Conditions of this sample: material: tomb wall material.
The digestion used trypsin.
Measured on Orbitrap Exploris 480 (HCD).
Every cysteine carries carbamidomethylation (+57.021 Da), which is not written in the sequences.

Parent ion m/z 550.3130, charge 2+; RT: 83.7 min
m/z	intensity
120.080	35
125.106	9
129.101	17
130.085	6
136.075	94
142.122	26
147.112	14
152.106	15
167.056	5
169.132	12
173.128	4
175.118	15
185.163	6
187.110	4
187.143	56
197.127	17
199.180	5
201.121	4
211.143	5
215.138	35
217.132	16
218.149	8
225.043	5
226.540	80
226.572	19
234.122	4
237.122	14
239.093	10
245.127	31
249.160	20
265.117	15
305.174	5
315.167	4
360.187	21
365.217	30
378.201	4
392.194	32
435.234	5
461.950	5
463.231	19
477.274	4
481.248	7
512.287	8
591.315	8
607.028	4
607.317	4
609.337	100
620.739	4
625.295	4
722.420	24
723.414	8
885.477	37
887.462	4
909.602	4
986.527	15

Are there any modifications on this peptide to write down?
No, there is none to report.

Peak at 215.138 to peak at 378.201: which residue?
Gap 163.063: tyrosine (Y), residue mass 163.063.

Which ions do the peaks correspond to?
y1 = 147.112; y2 = 218.149; y3 = 365.217; y4 = 512.287; y5 = 609.337; y5(2+) = 305.174; y6 = 722.420; y7 = 885.477; y8 = 986.527; b2 = 215.138; b3 = 378.201; y1-H2O = 129.101; y1-NH3 = 130.085; y2-NH3 = 201.121; b2-H2O = 197.127; b3-H2O = 360.187; a2 = 187.143; internal LP = 211.143; internal PF-CO = 217.132; internal TY-CO = 237.122; internal PF = 245.127; internal TY = 265.117; internal PFF = 392.194; internal PFFA = 463.231; immonium F = 120.080; immonium Y = 136.075

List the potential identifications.
LTYLPFFAK
Chance of being right: 0.99
Other contenders: n/a

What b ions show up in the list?
b2 and b3.